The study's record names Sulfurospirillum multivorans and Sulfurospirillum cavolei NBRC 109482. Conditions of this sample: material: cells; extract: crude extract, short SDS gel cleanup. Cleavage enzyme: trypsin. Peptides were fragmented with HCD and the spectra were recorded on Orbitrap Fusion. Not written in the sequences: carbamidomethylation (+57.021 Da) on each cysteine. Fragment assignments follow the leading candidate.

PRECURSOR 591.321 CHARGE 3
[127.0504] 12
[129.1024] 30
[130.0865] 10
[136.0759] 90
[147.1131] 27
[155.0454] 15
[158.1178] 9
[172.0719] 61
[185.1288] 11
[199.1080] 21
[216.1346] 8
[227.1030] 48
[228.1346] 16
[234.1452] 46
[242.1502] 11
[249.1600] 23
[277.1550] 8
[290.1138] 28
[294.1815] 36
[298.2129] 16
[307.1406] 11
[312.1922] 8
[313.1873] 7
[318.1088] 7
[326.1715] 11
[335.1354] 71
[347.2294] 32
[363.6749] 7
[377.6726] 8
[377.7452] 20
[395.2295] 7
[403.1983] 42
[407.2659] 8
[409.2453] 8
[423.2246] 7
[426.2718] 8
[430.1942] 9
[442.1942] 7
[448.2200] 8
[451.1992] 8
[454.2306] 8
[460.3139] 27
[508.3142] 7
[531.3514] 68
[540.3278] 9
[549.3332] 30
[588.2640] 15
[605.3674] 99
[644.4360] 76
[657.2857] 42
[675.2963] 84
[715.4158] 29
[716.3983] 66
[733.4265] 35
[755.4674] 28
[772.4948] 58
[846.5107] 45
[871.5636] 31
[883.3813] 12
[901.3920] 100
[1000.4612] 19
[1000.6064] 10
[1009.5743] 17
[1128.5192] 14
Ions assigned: 147.1131 -> y1, 234.1452 -> y2, 347.2294 -> y3, 460.3139 -> y4, 531.3514 -> y5, 644.4360 -> y6, 772.4948 -> y7, 871.5636 -> y8, 1000.6064 -> y9, 549.3332 -> y10++, 430.1942 -> b4, 588.2640 -> b6, 675.2963 -> b7, 901.3920 -> b9, 451.1992 -> b9++, 1000.4612 -> b10, 1128.5192 -> b11, 129.1024 -> y1-H2O, 130.0865 -> y1-NH3, 216.1346 -> y2-H2O, 755.4674 -> y7-NH3, 377.7452 -> y7-H2O++, 540.3278 -> y10-H2O++, 657.2857 -> b7-H2O, 377.6726 -> b8-H2O++, 883.3813 -> b9-H2O, 442.1942 -> b9-H2O++, 185.1288 -> internal IA, 199.1080 -> internal PE-CO, 227.1030 -> internal PE, 228.1346 -> internal VQ, 242.1502 -> internal QI, 298.2129 -> internal IAL, 313.1873 -> internal QIA, 326.1715 -> internal PEV, 426.2718 -> internal QIAL, 454.2306 -> internal PEVQ
Rank 1: KEGDTGSPEVQIALLSK
Chance of being right: 99%
Chemical formula: C76H130N20O28
Share of listed intensity explained: 56%
Bond coverage: 12 of 16
Observed mass: 1770.941 Da